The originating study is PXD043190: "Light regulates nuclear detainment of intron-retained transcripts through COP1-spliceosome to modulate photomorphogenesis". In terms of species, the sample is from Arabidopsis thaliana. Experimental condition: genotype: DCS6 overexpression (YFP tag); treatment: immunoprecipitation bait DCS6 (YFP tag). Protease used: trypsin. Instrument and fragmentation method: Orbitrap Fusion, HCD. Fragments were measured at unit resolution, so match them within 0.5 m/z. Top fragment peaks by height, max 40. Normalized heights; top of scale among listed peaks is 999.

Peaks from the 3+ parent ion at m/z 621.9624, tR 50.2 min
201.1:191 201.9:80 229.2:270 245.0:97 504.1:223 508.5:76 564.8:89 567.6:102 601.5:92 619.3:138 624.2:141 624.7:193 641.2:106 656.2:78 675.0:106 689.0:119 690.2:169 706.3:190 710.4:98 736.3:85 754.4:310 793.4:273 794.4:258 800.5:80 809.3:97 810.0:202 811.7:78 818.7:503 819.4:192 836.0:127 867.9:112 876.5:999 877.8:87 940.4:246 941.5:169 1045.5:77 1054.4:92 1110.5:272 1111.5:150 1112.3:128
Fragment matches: {"504.1": "y4", "619.3": "y5", "706.3": "y6", "793.4": "y7", "940.4": "y8", "1110.5": "y10", "624.7": "y11(2+)", "675.0": "y12(2+)", "710.4": "y13(2+)", "818.7": "y15(2+)", "229.2": "b2", "754.4": "b7", "811.7": "b8", "736.3": "b7-H2O", "201.1": "a2", "941.5": "y8+i", "1111.5": "y10+i"}
Candidate sequences:
- LDESATHGLFSSDSIER, 99%
Calculated mass: 1862.8646 Da; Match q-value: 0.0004; Measured neutral mass: 1862.865 Da; Peptide ends: one end was not made by the enzyme; Residues the ladder does not order: L1-D2, E3-S4, S14-R17